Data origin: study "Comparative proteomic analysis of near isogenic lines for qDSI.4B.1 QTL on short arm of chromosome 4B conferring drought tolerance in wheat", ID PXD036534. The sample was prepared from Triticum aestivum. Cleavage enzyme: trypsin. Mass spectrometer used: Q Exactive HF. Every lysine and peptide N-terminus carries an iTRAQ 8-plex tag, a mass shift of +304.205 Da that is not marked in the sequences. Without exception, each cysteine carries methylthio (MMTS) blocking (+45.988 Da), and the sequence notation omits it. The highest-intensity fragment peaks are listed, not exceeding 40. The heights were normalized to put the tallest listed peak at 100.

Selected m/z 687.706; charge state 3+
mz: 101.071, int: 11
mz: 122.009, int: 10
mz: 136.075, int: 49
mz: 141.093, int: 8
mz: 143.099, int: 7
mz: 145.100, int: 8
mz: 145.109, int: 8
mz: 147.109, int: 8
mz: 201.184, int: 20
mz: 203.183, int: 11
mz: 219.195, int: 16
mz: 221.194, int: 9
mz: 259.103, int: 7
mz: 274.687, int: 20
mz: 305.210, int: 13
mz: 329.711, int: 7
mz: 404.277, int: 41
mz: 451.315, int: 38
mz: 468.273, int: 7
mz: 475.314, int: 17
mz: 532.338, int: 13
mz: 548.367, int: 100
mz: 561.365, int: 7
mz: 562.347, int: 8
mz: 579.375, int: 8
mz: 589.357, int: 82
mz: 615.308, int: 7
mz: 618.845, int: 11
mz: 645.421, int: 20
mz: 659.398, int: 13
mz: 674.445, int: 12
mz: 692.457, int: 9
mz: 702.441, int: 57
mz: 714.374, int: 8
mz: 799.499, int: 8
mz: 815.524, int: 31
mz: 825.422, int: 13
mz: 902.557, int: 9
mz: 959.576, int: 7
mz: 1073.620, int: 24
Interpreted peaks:
451.315,y1 +K
548.367,y2 +P
274.687,y2++
825.422,y4 +CQ
404.277,b1 +V
475.314,b2 +A
589.357,b3 +N
702.441,b4 +I
815.524,b5 +L
902.557,b6 +S
959.576,b7 +G
1073.620,b8 +N
659.398,y3-NH3
561.365,a3
674.445,a4
259.103,int(SGN)
101.071,imm(Q)
136.075,imm(Y)
305.210,cleaved tag
Sequence: VANILSGNYCQPK [99%]
Formula: C76[13C]14H149N23[15N]2O25S2
Intensity explained: 72%
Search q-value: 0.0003
Precursor neutral mass: 2060.096 Da
Residues the ladder does not order: C10-Q11